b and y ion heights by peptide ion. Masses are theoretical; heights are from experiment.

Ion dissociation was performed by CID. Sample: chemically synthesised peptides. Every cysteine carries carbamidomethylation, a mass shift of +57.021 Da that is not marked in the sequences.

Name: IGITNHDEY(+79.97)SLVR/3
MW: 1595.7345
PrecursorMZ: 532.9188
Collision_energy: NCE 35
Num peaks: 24
171.113 2 b_2
175.119 1 y_1
274.187 2 y_2
284.197 2 b_3
376.190 2 b_7 2+
385.245 1 b_4
387.271 2 y_3
423.691 2 y_6 2+
440.712 2 b_8 2+
474.303 3 y_4
481.205 2 y_7 2+
549.734 5 y_8 2+
562.226 3 b_9 2+
605.742 2 b_10 2+
606.756 10 y_9 2+
636.346 2 b_6
657.280 45 y_10 2+
662.284 1 b_11 2+
713.822 30 y_11 2+
717.333 3 y_5
742.332 100 y_12 2+
751.373 1 b_7
846.376 1 y_6
961.403 1 y_7

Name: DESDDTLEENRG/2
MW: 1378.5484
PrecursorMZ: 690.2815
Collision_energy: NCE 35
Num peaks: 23
232.140 4 y_2
245.077 15 b_2
332.109 7 b_3
346.183 26 y_3
359.180 1 y_6 2+
447.136 8 b_4
467.217 2 y_8 2+
475.226 63 y_4
562.163 17 b_5
568.247 30 y_10 2+
604.269 100 y_5
632.768 3 y_11 2+
652.766 65 b_11 2+
663.210 34 b_6
717.353 41 y_6
776.294 39 b_7
818.400 31 y_7
905.337 37 b_8
933.427 23 y_8
1034.380 17 b_9
1048.454 18 y_9
1135.486 40 y_10
1148.423 5 b_10

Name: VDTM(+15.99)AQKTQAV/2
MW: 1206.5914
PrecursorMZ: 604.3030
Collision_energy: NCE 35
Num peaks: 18
189.123 5 y_2
316.150 3 b_3
317.182 3 y_3
418.230 8 y_4
446.731 5 y_8 2+
463.186 5 b_4
510.245 37 b_9 2+
534.223 6 b_5
546.325 100 y_5
554.769 4 y_10 2+
662.281 23 b_6
674.383 8 y_6
745.420 8 y_7
790.376 13 b_7
891.424 13 b_8
892.456 7 y_8
1019.483 23 b_9
1090.520 2 b_10

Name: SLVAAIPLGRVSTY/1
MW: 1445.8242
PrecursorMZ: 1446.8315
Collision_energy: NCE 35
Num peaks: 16
442.266 13 b_5
555.350 9 b_6
625.330 9 y_5
652.403 4 b_7
682.352 17 y_6
822.508 9 b_9
892.489 91 y_8
978.609 78 b_10
1005.573 39 y_9
1076.610 35 y_10
1077.678 13 b_11
1147.647 30 y_11
1164.710 22 b_12
1246.715 26 y_12
1265.758 100 b_13
1359.799 9 y_13

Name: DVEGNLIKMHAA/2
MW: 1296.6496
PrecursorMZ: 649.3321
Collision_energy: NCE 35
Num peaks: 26
215.103 5 b_2
298.151 8 y_3
344.145 3 b_3
392.231 1 y_7 2+
401.167 2 b_4
429.191 10 y_4
435.240 1 b_8 2+
449.252 2 y_8 2+
477.763 19 y_9 2+
500.760 8 b_9 2+
515.210 5 b_5
542.284 34 y_10 2+
557.286 37 y_5
569.290 62 b_10 2+
591.819 36 y_11 2+
604.808 100 b_11 2+
628.294 19 b_6
670.370 30 y_6
741.378 9 b_7
783.455 12 y_7
869.473 3 b_8
897.497 7 y_8
954.519 25 y_9
1000.513 19 b_9
1083.562 10 y_10
1137.572 5 b_10

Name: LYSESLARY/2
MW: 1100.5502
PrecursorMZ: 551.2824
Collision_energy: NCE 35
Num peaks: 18
182.081 17 y_1
277.155 31 b_2
338.182 13 y_2
364.187 6 b_3
409.219 27 y_3
413.209 1 y_7 2+
460.745 67 b_8 2+
493.229 6 b_4
494.740 6 y_8 2+
522.303 18 y_4
580.261 4 b_5
609.336 19 y_5
693.345 9 b_6
738.378 10 y_6
764.383 5 b_7
825.410 100 y_7
920.484 42 b_8
988.473 3 y_8

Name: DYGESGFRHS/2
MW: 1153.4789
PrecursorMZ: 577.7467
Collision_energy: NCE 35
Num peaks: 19
243.109 4 y_2
279.098 15 b_2
336.119 12 b_3
345.670 6 y_6 2+
399.210 9 y_3
410.191 4 y_7 2+
438.702 41 y_8 2+
465.162 8 b_4
520.233 100 y_9 2+
525.225 41 b_9 2+
546.278 10 y_4
552.194 4 b_5
603.300 23 y_5
609.215 2 b_6
690.332 53 y_6
756.284 2 b_7
819.374 7 y_7
876.396 25 y_8
912.385 13 b_8

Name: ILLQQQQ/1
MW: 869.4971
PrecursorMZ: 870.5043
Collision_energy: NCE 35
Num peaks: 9
275.135 2 y_2
340.259 1 b_3
403.194 18 y_3
468.318 13 b_4
531.252 21 y_4
596.377 52 b_5
644.336 48 y_5
724.435 100 b_6
757.420 6 y_6

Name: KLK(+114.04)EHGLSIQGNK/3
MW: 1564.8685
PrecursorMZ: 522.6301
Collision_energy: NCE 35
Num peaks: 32
242.186 4 b_2
261.156 4 y_2
280.164 2 y_5 2+
318.177 17 y_3
323.680 2 y_6 2+
375.716 61 b_5 2+
380.222 2 y_7 2+
404.227 50 b_6 2+
408.732 3 y_8 2+
446.236 12 y_4
460.769 59 b_7 2+
477.262 20 y_9 2+
504.285 28 b_8 2+
541.783 3 y_10 2+
559.320 21 y_5
560.827 21 b_9 2+
613.367 10 b_4
624.857 24 b_10 2+
646.352 100 y_6
653.367 13 b_11 2+
662.852 59 y_11 2+
710.389 70 b_12 2+
719.394 80 y_12 2+
750.426 12 b_5
759.436 28 y_7
807.447 4 b_6
816.457 71 y_8
920.531 3 b_7
953.516 3 y_9
1007.563 2 b_8
1082.559 2 y_10
1120.647 4 b_9

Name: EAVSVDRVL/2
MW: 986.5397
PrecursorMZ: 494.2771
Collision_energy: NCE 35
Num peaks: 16
201.087 12 b_2
231.170 7 y_2
300.155 13 b_3
344.703 4 y_6 2+
379.196 3 b_7 2+
387.187 16 b_4
394.237 19 y_7 2+
428.730 32 b_8 2+
429.756 4 y_8 2+
486.256 7 b_5
502.298 100 y_4
601.367 28 y_5
688.399 71 y_6
757.384 8 b_7
787.467 13 y_7
856.452 14 b_8

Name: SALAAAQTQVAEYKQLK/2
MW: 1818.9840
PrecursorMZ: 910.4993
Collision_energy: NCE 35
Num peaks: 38
260.197 2 y_2
272.160 5 b_3
343.198 9 b_4
388.255 15 y_3
414.235 18 b_5
485.272 18 b_6
516.350 27 y_4
553.814 3 y_9 2+
604.338 4 y_10 2+
613.330 8 b_7
668.367 10 y_11 2+
679.414 66 y_5
703.886 40 y_12 2+
714.378 15 b_8
716.875 5 b_14 2+
739.404 46 y_13 2+
774.923 55 y_14 2+
780.904 10 b_15 2+
808.456 93 y_6
831.465 50 y_15 2+
837.446 12 b_16 2+
842.437 11 b_9
866.983 6 y_16 2+
879.493 93 y_7
941.505 24 b_10
978.562 58 y_8
1012.542 13 b_11
1106.620 46 y_9
1141.585 20 b_12
1207.668 100 y_10
1304.648 16 b_13
1335.727 67 y_11
1406.764 62 y_12
1432.743 6 b_14
1477.801 31 y_13
1548.838 7 y_14
1560.802 12 b_15
1673.886 11 b_16

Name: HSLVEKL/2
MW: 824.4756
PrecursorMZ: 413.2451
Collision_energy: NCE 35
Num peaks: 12
132.102 8 y_1
225.098 29 b_2
260.197 25 y_2
338.182 17 b_3
347.698 25 b_6 2+
389.239 12 y_3
437.251 38 b_4
488.308 8 y_4
566.293 100 b_5
601.392 25 y_5
688.424 33 y_6
694.388 33 b_6

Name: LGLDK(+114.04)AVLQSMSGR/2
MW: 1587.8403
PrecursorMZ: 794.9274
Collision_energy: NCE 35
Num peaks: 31
232.140 2 y_2
284.197 1 b_3
319.172 14 y_3
389.697 7 y_7 2+
399.224 7 b_4
439.232 1 y_8 2+
450.213 14 y_4
537.245 59 y_5
570.325 1 b_10 2+
595.819 13 y_10 2+
635.845 1 b_11 2+
641.362 35 b_5
653.333 18 y_11 2+
665.304 59 y_6
679.361 10 b_12 2+
707.872 12 b_13 2+
709.875 13 y_12 2+
712.399 30 b_6
738.385 78 y_13 2+
778.388 100 y_7
811.467 42 b_7
877.456 57 y_8
924.551 39 b_8
948.493 54 y_9
1052.610 28 b_9
1139.642 8 b_10
1190.631 19 y_10
1270.682 11 b_11
1305.658 3 y_11
1357.714 5 b_12
1414.736 2 b_13